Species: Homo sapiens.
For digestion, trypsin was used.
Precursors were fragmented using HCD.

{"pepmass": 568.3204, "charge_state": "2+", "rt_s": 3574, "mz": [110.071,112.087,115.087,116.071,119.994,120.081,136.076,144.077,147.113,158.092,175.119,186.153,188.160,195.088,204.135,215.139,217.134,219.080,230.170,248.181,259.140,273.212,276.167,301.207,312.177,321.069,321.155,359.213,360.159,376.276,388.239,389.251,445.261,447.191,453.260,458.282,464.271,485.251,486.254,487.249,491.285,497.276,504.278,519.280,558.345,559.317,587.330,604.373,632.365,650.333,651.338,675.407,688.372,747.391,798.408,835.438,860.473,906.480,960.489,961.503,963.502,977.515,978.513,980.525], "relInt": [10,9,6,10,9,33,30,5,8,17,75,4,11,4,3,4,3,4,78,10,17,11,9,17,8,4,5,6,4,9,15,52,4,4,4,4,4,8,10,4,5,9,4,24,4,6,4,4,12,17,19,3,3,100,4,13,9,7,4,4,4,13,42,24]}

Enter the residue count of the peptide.
8 amino acid residues.

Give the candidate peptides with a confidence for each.
* [TMT6plex]-ASMLDITR	99%

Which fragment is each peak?
175.119 = y1 +R, 276.167 = y2 +T, 389.251 = y3 +I, 504.278 = y4 +D, 835.438 = y7 +SML, 301.207 = b1 +[TMT6plex]-A, 388.239 = b2 +S, 519.280 = b3 +M, 632.365 = b4 +L, 747.391 = b5 +D, 860.473 = b6 +I, 158.092 = y1-NH3, 259.140 = y2-NH3, 487.249 = y4-NH3, 273.212 = a1, 491.285 = a3, 604.373 = a4, 559.317 = parent-H2O²⁺, 215.139 = int IT, 219.080 = int SM, 360.159 = int MLD, 447.191 = int SMLD, 112.087 = imm R-NH3, 230.170 = intact tag

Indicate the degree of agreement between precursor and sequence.
The m/z calculates to 568.3208, so the error is -0.6 ppm.

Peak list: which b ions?
b1, b2, b3, b4, b5 and b6.

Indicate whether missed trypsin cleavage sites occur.
No, none.